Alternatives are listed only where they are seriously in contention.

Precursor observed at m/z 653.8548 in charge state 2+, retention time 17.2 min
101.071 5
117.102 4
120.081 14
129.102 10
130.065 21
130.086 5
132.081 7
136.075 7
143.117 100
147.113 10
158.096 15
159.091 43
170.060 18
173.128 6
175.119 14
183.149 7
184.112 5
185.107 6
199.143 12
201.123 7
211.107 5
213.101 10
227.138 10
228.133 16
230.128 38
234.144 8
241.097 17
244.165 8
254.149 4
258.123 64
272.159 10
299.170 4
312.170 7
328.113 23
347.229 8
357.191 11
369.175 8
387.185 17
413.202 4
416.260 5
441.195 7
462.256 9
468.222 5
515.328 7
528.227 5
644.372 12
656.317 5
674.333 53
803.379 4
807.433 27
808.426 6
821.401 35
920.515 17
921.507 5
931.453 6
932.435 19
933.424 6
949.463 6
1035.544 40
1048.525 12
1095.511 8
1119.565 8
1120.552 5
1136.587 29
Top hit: (+57.02)-ITDLYEVLQR - fair
Annotated peaks: 143.117 [a1] | 1035.544 [y8] | 1136.587 [y9] | 807.433 [y6] | 387.185 [b3] | 920.515 [y7] | 175.119 [y1] | 644.372 [y5] | 272.159 [b2] | 244.165 [a2] | 1119.565 [y9-17] | 369.175 [b3-18] | 515.328 [y4] | 136.075 [immonium Y] | 101.071 [immonium Q] | 416.260 [y3] | 254.149 [b2-18]

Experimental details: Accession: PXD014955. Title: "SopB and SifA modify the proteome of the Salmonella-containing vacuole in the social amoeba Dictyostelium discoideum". Species in the dataset: Dictyostelium discoideum and Salmonella enterica subsp. enterica serovar Typhimurium str. 14028S. Recorded for this sample: fraction: gel slice 3. Peptides were generated by digestion with trypsin. Instrument: Q Exactive; fragmentation: HCD.